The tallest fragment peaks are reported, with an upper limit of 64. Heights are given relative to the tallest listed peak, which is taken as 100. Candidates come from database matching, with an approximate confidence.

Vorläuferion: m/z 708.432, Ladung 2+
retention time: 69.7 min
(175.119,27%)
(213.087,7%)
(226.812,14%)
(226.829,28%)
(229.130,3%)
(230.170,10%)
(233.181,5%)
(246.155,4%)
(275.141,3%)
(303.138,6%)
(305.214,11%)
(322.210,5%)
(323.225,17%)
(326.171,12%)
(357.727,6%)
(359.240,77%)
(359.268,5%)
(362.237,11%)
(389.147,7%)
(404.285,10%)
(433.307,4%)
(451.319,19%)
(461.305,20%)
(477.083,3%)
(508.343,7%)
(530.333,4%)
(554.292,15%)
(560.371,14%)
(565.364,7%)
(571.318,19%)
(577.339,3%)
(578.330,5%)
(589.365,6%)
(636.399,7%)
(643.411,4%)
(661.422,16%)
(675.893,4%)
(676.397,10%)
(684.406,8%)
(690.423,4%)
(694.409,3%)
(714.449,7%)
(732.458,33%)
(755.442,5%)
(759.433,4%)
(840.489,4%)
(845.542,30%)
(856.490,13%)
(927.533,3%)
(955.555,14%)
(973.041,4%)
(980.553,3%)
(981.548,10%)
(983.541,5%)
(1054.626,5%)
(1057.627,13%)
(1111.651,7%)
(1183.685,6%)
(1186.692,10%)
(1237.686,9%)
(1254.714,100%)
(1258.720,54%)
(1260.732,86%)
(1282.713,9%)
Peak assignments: 359.240 (y3), 732.458 (b5), 845.542 (b6), 175.119 (y1), 461.305 (b2), 571.318 (y5), 661.422 (b4), 554.292 (y5-NH3), 955.555 (y9), 560.371 (b3), 1057.627 (b8), 856.490 (y8), 326.171 (internal IPD), 362.237 (b1), 305.214 (intact tag), 684.406 (y6), 714.449 (b5-H2O), 1054.626 (y10), 755.442 (y7), 433.307 (a2), 246.155 (y2), 643.411 (b4-H2O), 229.130 (y2-NH3)
Proposed sequence: (+304.21)-GVVTAIPDIAR - 99%
Molecular formula: C57[13C]7H111N15[15N]2O18
Matched intensity: 41%
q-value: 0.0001
Measured neutral mass: 1414.849 Da

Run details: Cleavage enzyme: trypsin. Data acquired on Orbitrap Fusion Lumos.